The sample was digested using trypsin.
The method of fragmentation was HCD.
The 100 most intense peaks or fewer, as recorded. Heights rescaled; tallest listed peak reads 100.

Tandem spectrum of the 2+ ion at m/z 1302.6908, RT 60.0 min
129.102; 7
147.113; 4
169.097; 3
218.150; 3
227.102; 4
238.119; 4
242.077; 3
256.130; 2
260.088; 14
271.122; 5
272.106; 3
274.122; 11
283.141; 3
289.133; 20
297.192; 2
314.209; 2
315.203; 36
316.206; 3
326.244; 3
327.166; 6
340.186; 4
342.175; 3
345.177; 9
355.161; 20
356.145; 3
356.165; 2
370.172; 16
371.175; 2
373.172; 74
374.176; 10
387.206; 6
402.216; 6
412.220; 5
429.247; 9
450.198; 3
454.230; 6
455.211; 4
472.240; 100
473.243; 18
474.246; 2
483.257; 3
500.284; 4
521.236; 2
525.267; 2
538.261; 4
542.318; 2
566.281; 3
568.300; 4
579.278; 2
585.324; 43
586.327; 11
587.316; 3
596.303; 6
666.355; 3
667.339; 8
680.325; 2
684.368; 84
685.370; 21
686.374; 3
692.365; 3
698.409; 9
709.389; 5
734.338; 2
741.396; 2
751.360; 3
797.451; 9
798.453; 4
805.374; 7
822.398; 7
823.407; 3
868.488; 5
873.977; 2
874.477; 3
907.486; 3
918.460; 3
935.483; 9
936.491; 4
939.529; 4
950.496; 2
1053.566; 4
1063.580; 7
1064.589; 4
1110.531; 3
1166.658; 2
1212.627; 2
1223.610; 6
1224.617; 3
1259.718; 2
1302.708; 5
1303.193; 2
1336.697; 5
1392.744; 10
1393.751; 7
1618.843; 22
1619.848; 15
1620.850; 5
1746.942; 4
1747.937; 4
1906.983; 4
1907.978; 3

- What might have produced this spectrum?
  [+43.0058]-DTIVLLC[+57.0215]KPEPELNAAIPSANPAK (confident, 99%)

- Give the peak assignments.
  {"129.102": "y1-H2O", "147.113": "y1", "169.097": "PA internal", "218.150": "y2", "227.102": "PE internal", "238.119": "PSA-H2O internal", "242.077": "b2-H2O", "256.130": "PSA internal", "260.088": "b2", "274.122": "LC[+57.0215] internal", "283.141": "ANP internal", "289.133": "C[+57.0215]K internal", "297.192": "y3-H2O", "314.209": "TIV internal", "315.203": "y3", "316.206": "y3 M+1", "326.244": "IVL internal", "340.186": "PEL internal", "345.177": "a3", "355.161": "b3-H2O", "356.145": "EPE internal", "356.165": "b3-H2O M+1", "370.172": "PSAN internal", "371.175": "PSAN internal M+1", "373.172": "b3", "374.176": "b3 M+1", "387.206": "LLC[+57.0215] internal", "402.216": "LC[+57.0215]K internal", "412.220": "y4-NH3", "429.247": "y4", "454.230": "b4-H2O", "472.240": "b4", "473.243": "b4 M+1", "474.246": "b4 M+2", "483.257": "y5-NH3", "500.284": "y5", "525.267": "PELNA internal", "538.261": "PSANPA internal", "566.281": "PEPEL internal", "585.324": "b5", "586.327": "b5 M+1", "587.316": "y6", "596.303": "PELNAA internal", "666.355": "y7-H2O", "667.339": "y7-NH3", "680.325": "PEPELN internal", "684.368": "y7", "685.370": "y7 M+1", "686.374": "y7 M+2", "698.409": "b6", "797.451": "y8", "798.453": "y8 M+1", "868.488": "y9", "873.977": "y17^2", "874.477": "y17^2 M+1", "939.529": "y10", "1053.566": "y11", "1166.658": "y12", "1212.627": "b10", "1392.744": "y14", "1393.751": "y14 M+1", "1618.843": "y16", "1619.848": "y16 M+1", "1620.850": "y16 M+2", "1746.942": "y17", "1747.937": "y17 M+1", "1906.983": "y18", "1907.978": "y18 M+1"}